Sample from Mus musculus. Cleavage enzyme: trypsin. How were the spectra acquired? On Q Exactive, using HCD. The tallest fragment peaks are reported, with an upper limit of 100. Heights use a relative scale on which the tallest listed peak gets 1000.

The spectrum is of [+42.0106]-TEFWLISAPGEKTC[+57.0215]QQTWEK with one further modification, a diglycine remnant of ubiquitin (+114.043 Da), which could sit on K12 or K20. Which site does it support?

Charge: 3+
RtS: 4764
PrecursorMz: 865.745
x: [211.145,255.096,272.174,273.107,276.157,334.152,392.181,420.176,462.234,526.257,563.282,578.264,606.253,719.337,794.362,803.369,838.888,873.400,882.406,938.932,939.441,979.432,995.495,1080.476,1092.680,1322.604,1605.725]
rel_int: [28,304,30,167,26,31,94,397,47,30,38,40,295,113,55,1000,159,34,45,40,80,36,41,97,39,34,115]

So it is K12: [+42.0106]-TEFWLISAPGEK[+114.0429]TC[+57.0215]QQTWEK. Fits K12, not K20: y3 at 462.234, y4 at 563.282 and y8 at 1080.476.

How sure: almost certain
Annotated peaks: b2-H2O = 255.10, b2 = 273.11, y2 = 276.16, internal FW = 334.15, a3 = 392.18, b3 = 420.18, y3 = 462.23, internal PGEK[+114.0429] = 526.26, y4 = 563.28, a4 = 578.26, b4 = 606.25, b5 = 719.34, y12-H2O++ = 794.36, y12++ = 803.37, y13++ = 838.89, y14-H2O++ = 873.40, y14++ = 882.41, y15++ = 938.93, y15++ isotope = 939.44, y7 = 979.43, y16++ = 995.50, y8 = 1080.48, y9 = 1322.60, y12 = 1605.73